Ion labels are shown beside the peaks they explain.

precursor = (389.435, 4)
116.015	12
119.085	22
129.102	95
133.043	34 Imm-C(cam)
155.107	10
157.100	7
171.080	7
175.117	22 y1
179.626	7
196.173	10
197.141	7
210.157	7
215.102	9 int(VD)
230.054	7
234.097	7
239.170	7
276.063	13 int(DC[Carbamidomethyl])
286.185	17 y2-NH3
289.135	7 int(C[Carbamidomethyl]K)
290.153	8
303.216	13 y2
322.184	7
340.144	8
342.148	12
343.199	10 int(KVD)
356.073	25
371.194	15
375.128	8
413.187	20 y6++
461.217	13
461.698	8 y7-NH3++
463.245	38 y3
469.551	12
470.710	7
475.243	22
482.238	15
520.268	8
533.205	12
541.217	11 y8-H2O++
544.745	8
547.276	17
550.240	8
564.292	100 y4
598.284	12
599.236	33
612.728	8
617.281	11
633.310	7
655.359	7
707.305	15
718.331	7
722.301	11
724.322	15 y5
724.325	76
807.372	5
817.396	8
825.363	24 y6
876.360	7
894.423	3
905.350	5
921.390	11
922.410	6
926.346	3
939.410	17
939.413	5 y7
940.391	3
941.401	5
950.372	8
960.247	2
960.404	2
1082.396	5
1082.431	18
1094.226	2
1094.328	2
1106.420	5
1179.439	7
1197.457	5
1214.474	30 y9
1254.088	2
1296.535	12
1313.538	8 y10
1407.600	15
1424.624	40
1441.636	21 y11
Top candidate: IKVDC[Carbamidomethyl]NTC[Carbamidomethyl]TC[Carbamidomethyl]KR (0.99)
Mods: carbamidomethylation on C5, carbamidomethylation on C8 and carbamidomethylation on C10
Chemical formula: C60H107N21O21S3
Theoretical neutral mass: 1553.7113 Da
Protein: Mucin-2 (MUC2, Q02817)
Protein positions: 835-846
Precursor neutral mass: 1553.711 Da

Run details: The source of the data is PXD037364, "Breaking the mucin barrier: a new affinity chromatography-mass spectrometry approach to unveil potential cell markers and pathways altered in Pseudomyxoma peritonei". Species listed for the study: Homo sapiens and Trypanosoma cruzi cruzi. Digested with trypsin. Acquisition was done on TripleTOF 6600.